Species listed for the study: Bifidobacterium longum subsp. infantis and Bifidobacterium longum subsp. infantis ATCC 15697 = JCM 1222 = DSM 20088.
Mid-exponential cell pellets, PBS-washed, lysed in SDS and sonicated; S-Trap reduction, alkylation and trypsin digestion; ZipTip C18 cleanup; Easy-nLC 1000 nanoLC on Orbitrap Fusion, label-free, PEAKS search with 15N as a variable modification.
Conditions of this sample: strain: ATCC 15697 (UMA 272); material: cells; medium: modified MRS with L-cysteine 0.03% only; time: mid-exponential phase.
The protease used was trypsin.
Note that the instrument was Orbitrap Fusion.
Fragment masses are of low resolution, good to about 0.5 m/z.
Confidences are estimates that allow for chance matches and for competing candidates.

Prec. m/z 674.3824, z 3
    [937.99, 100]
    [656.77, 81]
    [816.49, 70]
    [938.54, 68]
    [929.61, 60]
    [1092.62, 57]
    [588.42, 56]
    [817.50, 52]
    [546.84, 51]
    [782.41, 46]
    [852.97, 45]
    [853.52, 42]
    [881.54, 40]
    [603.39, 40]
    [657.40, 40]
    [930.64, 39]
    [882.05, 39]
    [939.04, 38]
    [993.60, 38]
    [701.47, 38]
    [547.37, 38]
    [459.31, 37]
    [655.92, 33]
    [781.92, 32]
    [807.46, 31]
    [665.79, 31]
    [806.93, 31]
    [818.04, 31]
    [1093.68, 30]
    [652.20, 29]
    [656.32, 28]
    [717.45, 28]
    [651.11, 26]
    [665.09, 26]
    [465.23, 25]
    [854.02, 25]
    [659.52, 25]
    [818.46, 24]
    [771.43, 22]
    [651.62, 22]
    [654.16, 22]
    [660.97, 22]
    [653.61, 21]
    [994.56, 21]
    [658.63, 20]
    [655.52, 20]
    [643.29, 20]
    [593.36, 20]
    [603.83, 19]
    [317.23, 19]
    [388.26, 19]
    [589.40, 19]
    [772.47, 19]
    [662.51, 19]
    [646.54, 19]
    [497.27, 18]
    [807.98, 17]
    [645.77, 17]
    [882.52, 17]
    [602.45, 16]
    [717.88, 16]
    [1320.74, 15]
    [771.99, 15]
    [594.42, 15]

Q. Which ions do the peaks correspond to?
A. 317.23 (y_3) | 388.26 (y_4) | 459.31 (y_5) | 465.23 (y_9²⁺) | 497.27 (b_9²⁺) | 546.84 (b_10²⁺) | 588.42 (y_6) | 589.40 (y_6 iso1) | 593.36 (b_6) | 603.39 (b_11²⁺) | 660.97 (b_12²⁺) | 701.47 (y_7) | 717.45 (b_13²⁺) | 771.43 (y_14²⁺) | 782.41 (b_14²⁺) | 806.93 (y_15²⁺) | 816.49 (y_8) | 852.97 (b_16²⁺) | 881.54 (b_17²⁺) | 929.61 (y_9) | 930.64 (y_9 iso1) | 937.99 (b_18²⁺) | 993.60 (b_9) | 994.56 (b_9 iso1) | 1092.62 (b_10) | 1093.68 (b_10 iso1) | 1320.74 (b_12)

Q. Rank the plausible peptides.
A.
1) (-17.03)-QLALAIRDEVLDLEAAGIK: 99%

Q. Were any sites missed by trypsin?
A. Yes; the enzyme missed 1, after R7.

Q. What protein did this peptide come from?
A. 5-methyltetrahydropteroyltriglutamate--homocysteine methyltransferase (metE, B7GRV8, Bifidobacterium longum), residues 586 to 604.

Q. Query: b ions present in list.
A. b6, b9, b10, b11, b12, b13, b14, b16, b17 and b18.

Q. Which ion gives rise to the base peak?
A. The signal at m/z 937.99 corresponds to b_18²⁺, namely the first 18 residues (QLALAIRDEVLDLEAAGI), charge 2+.